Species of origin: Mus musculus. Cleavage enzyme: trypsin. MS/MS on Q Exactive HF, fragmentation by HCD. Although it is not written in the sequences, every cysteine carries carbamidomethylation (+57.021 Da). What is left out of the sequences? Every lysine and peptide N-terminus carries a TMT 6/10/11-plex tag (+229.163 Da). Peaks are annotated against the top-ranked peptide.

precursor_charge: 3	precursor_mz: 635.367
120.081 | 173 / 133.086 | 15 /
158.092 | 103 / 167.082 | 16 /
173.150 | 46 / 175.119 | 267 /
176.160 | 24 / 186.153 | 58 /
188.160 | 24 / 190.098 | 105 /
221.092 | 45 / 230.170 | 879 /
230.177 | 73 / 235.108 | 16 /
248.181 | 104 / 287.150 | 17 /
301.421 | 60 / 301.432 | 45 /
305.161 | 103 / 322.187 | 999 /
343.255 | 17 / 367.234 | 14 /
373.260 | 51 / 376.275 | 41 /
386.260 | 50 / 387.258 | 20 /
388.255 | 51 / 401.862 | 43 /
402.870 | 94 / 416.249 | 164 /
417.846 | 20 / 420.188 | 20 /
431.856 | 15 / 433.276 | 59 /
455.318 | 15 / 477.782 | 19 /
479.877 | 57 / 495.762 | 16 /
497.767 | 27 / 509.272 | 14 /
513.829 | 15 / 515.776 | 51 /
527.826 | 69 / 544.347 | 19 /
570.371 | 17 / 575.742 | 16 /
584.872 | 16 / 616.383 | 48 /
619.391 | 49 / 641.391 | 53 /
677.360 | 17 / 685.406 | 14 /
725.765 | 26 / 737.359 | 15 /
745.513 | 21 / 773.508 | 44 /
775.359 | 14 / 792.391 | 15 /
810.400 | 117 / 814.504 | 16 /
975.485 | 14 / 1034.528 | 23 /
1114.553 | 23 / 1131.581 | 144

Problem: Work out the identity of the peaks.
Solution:
mz,ion
175.119,y1+
322.187,y2+
737.359,y6+
1034.528,y9+
1131.581,y10+
416.249,b1+
773.508,b2+
387.258,b2++
527.826,b5++
641.391,b7++
158.092,y1-NH3+
305.161,y2-NH3+
420.188,y3-NH3+
1114.553,y10-NH3+
388.255,a1+
745.513,a2+
455.318,int KP
509.272,int PPSLN
120.081,Imm-F
230.170,cleaved tag

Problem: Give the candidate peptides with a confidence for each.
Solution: WKPPSLNSVDFR, probability 0.99